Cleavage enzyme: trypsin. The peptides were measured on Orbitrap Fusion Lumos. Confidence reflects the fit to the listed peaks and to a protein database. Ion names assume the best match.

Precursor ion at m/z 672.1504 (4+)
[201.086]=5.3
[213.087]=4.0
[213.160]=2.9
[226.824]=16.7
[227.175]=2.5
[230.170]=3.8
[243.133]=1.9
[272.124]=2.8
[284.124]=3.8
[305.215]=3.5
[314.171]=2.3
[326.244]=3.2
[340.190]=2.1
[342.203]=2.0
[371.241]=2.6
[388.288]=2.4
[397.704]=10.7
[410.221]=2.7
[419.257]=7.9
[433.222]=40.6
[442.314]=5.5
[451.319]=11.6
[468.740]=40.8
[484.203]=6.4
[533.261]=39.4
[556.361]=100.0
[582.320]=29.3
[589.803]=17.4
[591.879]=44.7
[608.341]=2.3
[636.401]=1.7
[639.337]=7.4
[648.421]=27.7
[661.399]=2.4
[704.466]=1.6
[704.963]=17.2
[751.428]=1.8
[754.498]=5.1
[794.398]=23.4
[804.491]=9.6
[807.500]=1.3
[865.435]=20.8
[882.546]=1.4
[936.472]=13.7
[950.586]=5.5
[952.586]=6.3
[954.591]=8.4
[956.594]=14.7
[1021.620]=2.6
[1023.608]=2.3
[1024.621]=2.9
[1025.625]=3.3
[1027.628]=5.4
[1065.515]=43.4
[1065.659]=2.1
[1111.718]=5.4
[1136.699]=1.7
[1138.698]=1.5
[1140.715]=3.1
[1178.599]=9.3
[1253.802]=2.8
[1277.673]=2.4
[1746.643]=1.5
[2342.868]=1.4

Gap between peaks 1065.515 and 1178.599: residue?
The observed gap, 113.084, agrees with the residue mass of leucine or isoleucine (L/I), 113.084.

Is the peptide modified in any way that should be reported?
Yes. The peptide carries the following: a TMTpro tag on the N-terminus, a TMTpro tag on K15 and a TMTpro tag on K16.

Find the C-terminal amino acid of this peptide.
K = lysine.

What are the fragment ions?
451.319  y1
442.314  y2++
1111.718  y4
556.361  y4++
371.241  y4+++
591.879  y5++
648.421  y6++
704.963  y7++
754.498  y8++
419.257  b1
582.320  b2
794.398  b4
865.435  b5
936.472  b6
1065.515  b7
1178.599  b8
1277.673  b9
201.086  AE internal
213.087  PD internal
213.160  LV internal
227.175  LL internal
243.133  EL internal
272.124  AAE internal
284.124  PDA internal
314.171  AEL internal
326.244  LVL internal
342.203  ELV internal
484.203  PDAAE internal
661.399  PMK(tmtpro) internal
305.215  intact tag

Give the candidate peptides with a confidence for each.
(tmtpro)-NYPDAAELVLLAPMK(tmtpro)K(tmtpro)
Confidence: 99%
Other candidates: none close

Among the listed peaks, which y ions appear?
y1, y2, y4, y5, y6, y7 and y8.

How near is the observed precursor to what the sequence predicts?
Theory gives m/z 672.1512; the error is then -1.2 ppm.

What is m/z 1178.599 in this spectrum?
That peak, m/z 1178.599, is b8: the first 8 residues (NYPDAAEL), charge 1+.